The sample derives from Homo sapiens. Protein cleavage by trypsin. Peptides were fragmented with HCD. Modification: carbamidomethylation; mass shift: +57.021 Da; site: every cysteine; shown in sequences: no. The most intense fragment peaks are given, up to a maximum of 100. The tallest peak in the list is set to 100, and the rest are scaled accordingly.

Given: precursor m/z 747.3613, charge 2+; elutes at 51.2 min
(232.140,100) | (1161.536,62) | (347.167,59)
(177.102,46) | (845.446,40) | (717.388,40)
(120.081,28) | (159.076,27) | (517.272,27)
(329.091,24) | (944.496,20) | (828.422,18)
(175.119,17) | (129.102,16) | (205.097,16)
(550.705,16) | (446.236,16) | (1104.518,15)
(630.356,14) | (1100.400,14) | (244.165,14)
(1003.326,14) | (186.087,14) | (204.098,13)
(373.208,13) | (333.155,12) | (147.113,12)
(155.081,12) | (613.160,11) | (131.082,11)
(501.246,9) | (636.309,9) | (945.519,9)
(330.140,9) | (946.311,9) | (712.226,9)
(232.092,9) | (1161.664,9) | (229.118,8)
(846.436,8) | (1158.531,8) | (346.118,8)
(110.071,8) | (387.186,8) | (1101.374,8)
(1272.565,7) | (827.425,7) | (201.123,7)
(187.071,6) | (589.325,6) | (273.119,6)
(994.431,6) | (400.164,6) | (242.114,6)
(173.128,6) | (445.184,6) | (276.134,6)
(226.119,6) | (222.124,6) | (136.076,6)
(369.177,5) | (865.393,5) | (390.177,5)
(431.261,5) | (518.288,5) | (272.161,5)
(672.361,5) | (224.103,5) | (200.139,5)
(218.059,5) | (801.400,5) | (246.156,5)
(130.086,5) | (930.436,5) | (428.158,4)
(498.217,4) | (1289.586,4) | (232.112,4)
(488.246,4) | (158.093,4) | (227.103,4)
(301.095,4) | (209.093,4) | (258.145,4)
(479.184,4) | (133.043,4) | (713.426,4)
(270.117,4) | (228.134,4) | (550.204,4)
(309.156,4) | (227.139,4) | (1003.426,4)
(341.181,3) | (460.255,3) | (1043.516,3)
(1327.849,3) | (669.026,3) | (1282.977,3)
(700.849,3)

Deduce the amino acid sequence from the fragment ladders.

Precursor at m/z 747.3613 and 2+, hence neutral mass 1492.708 Da.

Here is the y series, read from the C-terminus and starting from water plus a proton (19.018):
y1 175.119: +156.101 = R
y2 232.140: +57.021 = G
y3 347.167: +115.027 = a mass that would fit D
y4 446.236: +99.069 = V
y5 517.272: +71.036 = A
y6 630.356: +113.084 = L/I
y7 717.388: +87.032 = S
y8 845.446: +128.058 = Q
Subtract the last y ion from the whole peptide (MH+): 648.27 = unidentified residues

The b ions, taken from the N-terminus, build up from a proton (1.007):
b2 205.097: +204.090 = a gap that could be F + G
b3 333.155: +128.058 = Q
b4 390.177: +57.022 = G
b5 550.204: +160.027 = C(+57.02)

Given the precursor mass, the b ion at 550.204 and the y ion at 845.446 break bonds that are 99.07 apart: V

From these steps alone: [gap 204.090]QGCVQSLAV[gap 115.027]GR. I and L are not distinguished.

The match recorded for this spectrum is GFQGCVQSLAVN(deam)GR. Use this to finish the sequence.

204.090 Da is GF, whose residues add up to 204.090.
115.027 Da is N(deam), whose residues add up to 115.027.
Peptide mass: 1492.709 Da (calculated).

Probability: 99%
Peaks accounted for:
imm(F): 120.081
imm(C(cam)): 133.043
y1-NH3+: 158.093
int. SL-CO: 173.128
y1+: 175.119
a2+: 177.102
int. QG: 186.087
int. VQ-CO: 200.139
int. SL: 201.123
b2+: 205.097
int. GC: 218.059
int. VQ: 228.134
y2+: 232.140
int. SLA: 272.161
int. FQ: 276.134
y3-NH3+: 330.140
b3+: 333.155
int. QGC: 346.118
y3+: 347.167
b4+: 390.177
int. QGCV: 445.184
y4+: 446.236
y5+: 517.272
b5+: 550.204
y6+: 630.356
y12-H2O++: 636.309
y7+: 717.388
y8-NH3+: 828.422
y8+: 845.446